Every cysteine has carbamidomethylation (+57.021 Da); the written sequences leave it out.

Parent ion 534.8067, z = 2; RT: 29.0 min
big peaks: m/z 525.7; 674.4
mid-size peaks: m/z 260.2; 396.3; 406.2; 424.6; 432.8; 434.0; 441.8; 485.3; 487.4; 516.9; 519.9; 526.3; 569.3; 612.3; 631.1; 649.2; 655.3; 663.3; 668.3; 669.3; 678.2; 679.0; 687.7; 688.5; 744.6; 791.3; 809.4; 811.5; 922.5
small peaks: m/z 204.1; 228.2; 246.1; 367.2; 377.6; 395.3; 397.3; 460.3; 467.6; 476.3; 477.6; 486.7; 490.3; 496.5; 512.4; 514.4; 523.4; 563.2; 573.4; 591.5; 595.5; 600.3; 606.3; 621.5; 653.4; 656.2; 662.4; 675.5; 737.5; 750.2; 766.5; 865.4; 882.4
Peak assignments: y2 +LK (260.2) | y4 +AE (460.3) | y5 +L (573.4) | y6 +T (674.4) | y7 +H (811.5) | y7^2+ (406.2) | y8 +A (882.4) | y8^2+ (441.8) | y9^2+ +S (485.3) | b4 (395.3) | b8 (809.4) | b9 +L (922.5) | y8-NH3 (865.4) | b7-H2O (662.4) | b8-H2O (791.3) | a4 (367.2) | prec-H2O^2+ (525.7) | y6 isotope (675.5)
Candidate sequences: {"VSAHTLAELK": "99%"}
Modified residues: none; Monoisotopic mass: 1067.5975 Da; Precursor mass error: +1.3 ppm; Matched intensity: 49%; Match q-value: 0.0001

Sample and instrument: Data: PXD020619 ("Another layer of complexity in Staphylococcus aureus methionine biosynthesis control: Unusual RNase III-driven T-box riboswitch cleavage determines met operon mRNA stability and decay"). Sample source (organism): Staphylococcus aureus subsp. aureus str. Newman. Sample details: strain: Newman; material: cells; medium: chemically defined medium without methionine; treatment: methionine addition after methionine deprivation; dose: 10 mM methionine; time: 240 min after methionine addition; method: Orbitrap Elite, label-free. Digested with trypsin. The fragmentation method was CID. Expect fragment mass errors of up to 0.5 m/z.